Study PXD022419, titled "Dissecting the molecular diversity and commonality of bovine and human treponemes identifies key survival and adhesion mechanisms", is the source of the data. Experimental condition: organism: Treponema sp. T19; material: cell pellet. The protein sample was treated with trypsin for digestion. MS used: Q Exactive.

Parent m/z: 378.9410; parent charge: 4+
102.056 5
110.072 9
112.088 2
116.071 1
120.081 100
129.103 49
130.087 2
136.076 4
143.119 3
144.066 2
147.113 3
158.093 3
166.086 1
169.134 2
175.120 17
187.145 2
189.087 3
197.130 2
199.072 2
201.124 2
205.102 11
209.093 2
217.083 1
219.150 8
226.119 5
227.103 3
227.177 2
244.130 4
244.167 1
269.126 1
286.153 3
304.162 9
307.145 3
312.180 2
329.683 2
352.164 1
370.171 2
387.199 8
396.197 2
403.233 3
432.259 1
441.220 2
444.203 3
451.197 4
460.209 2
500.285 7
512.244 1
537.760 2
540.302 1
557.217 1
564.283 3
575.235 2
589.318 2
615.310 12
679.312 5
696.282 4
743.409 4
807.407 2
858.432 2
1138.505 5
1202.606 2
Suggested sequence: FVKDTDKDIM(ox)ER
Reliability: 0.99
PTMs: oxidation on M10
Calculated mass: 1511.7290 Da
Precursor error: +3.9 ppm
Intensity explained: 60%
Bonds covered: 8 of 11
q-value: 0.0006
Protein match: Isoleucine--tRNA ligase (ileS, A0AA87NP28)
Ion assignments: {"102.056": "Imm-E", "112.088": "Imm-R-NH3", "120.081": "Imm-F", "158.093": "y_1-NH3", "175.120": "y_1", "189.087": "internal DT-CO", "199.072": "internal DT-H2O", "217.083": "internal DT", "219.150": "a_2", "244.130": "internal KD", "286.153": "y_2-H2O", "304.162": "y_2", "387.199": "y_3-CH4SO", "451.197": "y_3", "460.209": "internal KDTD", "500.285": "y_4-CH4SO", "512.244": "y_8^2+", "564.283": "y_4", "615.310": "y_5-CH4SO", "679.312": "y_5", "743.409": "y_6-CH4SO", "807.407": "y_6", "858.432": "y_7-CH4SO", "1138.505": "y_9", "1202.606": "y_10-CH4SO"}